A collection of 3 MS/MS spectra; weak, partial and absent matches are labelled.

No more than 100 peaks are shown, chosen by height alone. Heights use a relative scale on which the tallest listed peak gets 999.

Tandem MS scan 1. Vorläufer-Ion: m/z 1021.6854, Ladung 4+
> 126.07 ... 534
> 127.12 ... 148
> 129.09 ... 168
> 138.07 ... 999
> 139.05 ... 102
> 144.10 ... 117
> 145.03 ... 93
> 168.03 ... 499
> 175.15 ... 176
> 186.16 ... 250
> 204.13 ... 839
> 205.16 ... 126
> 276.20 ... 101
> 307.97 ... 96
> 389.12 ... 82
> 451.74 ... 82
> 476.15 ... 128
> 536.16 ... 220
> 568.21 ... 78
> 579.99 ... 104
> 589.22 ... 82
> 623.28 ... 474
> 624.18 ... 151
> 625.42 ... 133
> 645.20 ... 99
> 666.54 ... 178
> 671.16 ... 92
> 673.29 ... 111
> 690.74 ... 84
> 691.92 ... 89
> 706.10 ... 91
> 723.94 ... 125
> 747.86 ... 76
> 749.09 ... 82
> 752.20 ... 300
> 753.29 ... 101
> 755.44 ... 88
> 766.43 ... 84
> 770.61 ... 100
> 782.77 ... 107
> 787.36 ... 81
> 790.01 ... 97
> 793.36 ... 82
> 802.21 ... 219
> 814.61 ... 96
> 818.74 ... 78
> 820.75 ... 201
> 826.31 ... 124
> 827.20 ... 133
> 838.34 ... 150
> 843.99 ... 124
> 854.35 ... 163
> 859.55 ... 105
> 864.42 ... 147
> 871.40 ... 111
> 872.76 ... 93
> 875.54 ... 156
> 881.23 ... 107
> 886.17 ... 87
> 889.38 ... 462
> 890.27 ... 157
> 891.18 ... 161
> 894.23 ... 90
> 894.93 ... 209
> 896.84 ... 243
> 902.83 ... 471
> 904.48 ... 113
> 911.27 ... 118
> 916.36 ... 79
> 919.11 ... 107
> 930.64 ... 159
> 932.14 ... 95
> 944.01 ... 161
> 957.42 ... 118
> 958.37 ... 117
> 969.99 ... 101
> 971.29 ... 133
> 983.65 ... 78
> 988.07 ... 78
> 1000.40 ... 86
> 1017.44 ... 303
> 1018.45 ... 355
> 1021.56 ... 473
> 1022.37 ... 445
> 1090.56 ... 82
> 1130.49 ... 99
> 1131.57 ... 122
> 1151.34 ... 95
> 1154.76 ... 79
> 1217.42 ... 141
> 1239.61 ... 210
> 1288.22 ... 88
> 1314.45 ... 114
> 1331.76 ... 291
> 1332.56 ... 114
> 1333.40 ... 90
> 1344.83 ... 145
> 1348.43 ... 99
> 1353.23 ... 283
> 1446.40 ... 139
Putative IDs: no reliable match

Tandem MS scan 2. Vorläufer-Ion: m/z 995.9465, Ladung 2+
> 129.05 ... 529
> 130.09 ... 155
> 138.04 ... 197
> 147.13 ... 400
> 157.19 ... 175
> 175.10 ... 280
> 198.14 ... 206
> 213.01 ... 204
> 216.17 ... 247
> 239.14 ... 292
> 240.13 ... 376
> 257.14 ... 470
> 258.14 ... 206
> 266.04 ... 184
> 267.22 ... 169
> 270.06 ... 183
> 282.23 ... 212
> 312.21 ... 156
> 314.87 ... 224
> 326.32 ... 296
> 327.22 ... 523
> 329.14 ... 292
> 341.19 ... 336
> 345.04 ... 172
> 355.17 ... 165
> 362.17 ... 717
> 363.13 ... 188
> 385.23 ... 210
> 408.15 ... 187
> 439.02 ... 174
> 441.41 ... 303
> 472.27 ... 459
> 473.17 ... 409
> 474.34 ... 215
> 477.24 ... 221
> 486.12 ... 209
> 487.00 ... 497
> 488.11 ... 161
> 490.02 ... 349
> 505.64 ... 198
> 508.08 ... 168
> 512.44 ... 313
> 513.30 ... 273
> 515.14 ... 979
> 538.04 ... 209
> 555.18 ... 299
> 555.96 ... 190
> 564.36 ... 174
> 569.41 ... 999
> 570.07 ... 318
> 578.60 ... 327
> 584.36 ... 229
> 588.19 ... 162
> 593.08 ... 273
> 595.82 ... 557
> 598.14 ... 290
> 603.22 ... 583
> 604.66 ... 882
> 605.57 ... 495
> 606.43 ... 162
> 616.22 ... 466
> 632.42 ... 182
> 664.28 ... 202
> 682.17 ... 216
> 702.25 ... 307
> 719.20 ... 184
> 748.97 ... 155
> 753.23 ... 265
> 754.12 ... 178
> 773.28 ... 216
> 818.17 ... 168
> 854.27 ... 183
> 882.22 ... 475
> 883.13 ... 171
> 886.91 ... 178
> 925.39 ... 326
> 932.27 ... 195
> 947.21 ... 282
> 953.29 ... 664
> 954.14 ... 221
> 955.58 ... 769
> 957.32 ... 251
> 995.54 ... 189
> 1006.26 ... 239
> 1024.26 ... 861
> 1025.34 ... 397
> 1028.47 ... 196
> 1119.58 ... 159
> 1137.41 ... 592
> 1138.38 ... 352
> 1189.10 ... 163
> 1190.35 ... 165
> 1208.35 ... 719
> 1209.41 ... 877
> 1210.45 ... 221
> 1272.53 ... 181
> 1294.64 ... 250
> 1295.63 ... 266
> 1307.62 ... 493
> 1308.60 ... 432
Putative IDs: not identified

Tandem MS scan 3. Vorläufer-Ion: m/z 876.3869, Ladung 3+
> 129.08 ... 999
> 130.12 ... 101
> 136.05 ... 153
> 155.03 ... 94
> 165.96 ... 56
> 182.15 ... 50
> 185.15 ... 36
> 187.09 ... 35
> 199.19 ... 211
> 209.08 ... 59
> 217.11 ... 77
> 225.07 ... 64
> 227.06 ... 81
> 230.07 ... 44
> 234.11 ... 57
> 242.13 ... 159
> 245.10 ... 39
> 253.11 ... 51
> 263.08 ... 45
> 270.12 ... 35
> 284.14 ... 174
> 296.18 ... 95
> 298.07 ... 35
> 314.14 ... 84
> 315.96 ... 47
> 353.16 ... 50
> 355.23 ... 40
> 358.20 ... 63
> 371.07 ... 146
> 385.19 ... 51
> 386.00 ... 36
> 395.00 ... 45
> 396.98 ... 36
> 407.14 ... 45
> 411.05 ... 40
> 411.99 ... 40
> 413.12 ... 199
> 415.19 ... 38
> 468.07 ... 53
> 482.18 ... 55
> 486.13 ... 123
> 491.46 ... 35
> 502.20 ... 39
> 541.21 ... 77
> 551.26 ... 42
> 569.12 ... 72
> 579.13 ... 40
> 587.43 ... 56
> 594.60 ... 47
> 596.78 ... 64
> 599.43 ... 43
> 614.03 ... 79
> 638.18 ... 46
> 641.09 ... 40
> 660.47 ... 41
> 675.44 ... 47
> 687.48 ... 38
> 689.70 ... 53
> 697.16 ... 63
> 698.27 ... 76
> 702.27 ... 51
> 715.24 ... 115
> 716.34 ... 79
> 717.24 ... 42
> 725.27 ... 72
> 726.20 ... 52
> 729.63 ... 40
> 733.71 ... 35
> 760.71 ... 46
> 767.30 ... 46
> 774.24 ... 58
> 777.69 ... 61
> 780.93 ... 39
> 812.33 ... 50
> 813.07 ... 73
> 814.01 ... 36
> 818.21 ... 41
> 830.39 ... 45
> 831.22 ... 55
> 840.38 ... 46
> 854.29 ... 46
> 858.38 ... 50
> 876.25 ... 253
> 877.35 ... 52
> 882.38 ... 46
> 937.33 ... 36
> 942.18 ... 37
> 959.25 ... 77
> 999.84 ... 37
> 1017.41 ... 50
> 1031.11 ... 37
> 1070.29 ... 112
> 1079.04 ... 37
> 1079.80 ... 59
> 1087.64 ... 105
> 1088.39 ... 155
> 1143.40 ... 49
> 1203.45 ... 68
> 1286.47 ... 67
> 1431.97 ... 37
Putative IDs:
* LLKPGEEPSEYT[Phospho]DEEDTKDHSK - 0.90
* LLKPGEEPS[Phospho]EYTDEEDTKDHSK - 0.05
Intensity explained: 37%
Fragment assignments, assuming the first: y2 = 234.11, y3 = 371.07, y4 = 486.13, y6 = 715.24, y8 = 959.25, y9 = 1088.39, y10 = 1203.45, y12²⁺ = 774.24, b2 = 227.06, b3 = 355.23, b6 = 638.18, b7 = 767.30, y1-H2O = 129.08, y4-H2O = 468.07, y6-NH3 = 698.27, y9-H2O = 1070.29, y11-H3PO4 = 1286.47, b2-H2O = 209.08, a2 = 199.19, imm(Y) = 136.05

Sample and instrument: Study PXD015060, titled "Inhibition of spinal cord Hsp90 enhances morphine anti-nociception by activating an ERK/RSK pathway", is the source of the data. In terms of species, the sample is from Mus musculus. The mass spectrometer was Orbitrap Fusion Lumos. Fragment tolerance: 0.5 m/z.